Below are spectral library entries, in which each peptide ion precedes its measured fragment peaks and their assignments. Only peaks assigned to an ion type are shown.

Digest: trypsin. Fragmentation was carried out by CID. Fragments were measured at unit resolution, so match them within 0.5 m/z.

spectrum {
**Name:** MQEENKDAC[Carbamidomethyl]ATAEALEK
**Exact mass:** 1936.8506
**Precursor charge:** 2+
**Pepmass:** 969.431
1178.16 = 100 = y11
759.84 = 77 = b6
460.16 = 50 = y4
875.09 = 50 = b7
1063.14 = 44 = y10
660.02 = 40 = y6
946.11 = 37 = b8
389.02 = 36 = y3
929.16 = 31 = b8-NH3
903.76 = 31 = y16++
}
Reliability: near certain, 99%